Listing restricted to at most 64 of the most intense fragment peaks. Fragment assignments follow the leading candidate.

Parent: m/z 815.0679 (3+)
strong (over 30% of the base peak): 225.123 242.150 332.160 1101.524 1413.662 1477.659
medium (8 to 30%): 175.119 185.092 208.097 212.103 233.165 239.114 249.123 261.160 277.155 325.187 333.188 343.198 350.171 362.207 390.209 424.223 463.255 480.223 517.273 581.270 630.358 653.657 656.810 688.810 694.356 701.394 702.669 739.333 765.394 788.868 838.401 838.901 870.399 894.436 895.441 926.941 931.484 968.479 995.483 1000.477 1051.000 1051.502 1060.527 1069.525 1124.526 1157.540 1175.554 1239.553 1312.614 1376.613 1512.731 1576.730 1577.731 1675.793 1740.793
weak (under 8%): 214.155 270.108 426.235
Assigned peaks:
m/z 175.119: y1 +R
m/z 333.188: y3 +GT
m/z 480.223: y4 +M(+15.99)
m/z 581.270: y5 +T
m/z 694.356: y6 +L
m/z 765.394: y7 +A
m/z 894.436: y8 +E
m/z 995.483: y9 +T
m/z 1124.526: y10 +Q(+0.98)
m/z 1239.553: y11 +D
m/z 1376.613: y12 +H
m/z 688.810: y12++
m/z 1477.659: y13 +T
m/z 739.333: y13++
m/z 1576.730: y14 +V
m/z 788.868: y14++
m/z 870.399: y15++ +Y
m/z 926.941: y16++ +I
m/z 1000.477: y17++ +F
m/z 1051.000: y18++ +T
m/z 1101.524: y19++ +T
m/z 242.150: b2 +LQ
m/z 343.198: b3 +T
m/z 517.273: y5-CH4SO
m/z 630.358: y6-CH4SO
m/z 701.394: y7-CH4SO
m/z 931.484: y9-CH4SO
m/z 1060.527: y10-CH4SO
m/z 1175.554: y11-CH4SO
m/z 1312.614: y12-CH4SO
m/z 656.810: y12-CH4SO++
m/z 1413.662: y13-CH4SO
m/z 1512.731: y14-CH4SO
m/z 1675.793: y15-CH4SO
m/z 838.401: y15-CH4SO++
m/z 968.479: y17-CH4SO++
m/z 1069.525: y19-CH4SO++
m/z 225.123: b2-NH3
m/z 325.187: b3-H2O
m/z 426.235: b4-H2O
m/z 214.155: a2
m/z 233.165: internal FI-CO
m/z 239.114: internal TH
m/z 249.123: internal TF
m/z 261.160: internal FI
m/z 277.155: internal IY
m/z 332.160: internal TTF-H2O
m/z 350.171: internal TTF
m/z 362.207: internal TFI
m/z 424.223: internal FIY
m/z 463.255: internal TTFI
m/z 838.901: y15-CH4SO++ iso1
m/z 1051.502: y18++ iso1
m/z 1577.731: y14 iso1
Potential peptides:
* LQTTFIYVTHDQ(+0.98)TEALTM(+15.99)GTR - 0.99
PTMs: deamidation on Q12 and oxidation on M18 | Chemical formula: C106H167N27O37S | Calculated mass: 2442.1737 Da | Precursor error: +3.3 ppm | Cleavages seen: 18 of 20 | Protein: ABC transporter related protein (Cthe_1862, A3DGK4) | Location: 184-204 | Protein's organism: Acetivibrio thermocellus | Observed mass: 2442.182 Da | Order taken from the database: L1-Q2, G19-T20

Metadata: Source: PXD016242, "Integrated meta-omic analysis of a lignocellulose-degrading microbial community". Sample details: organism: SEM1b microbial consortium (Ruminiclostridium thermocellum, Coprothermobacter proteolyticus, Methanothermobacter thermautotrophicus and others); material: cells from culture; medium: spruce cellulose medium; time: 23 h. The enzyme used for digestion was trypsin. Spectra from Q Exactive, fragmentation method HCD.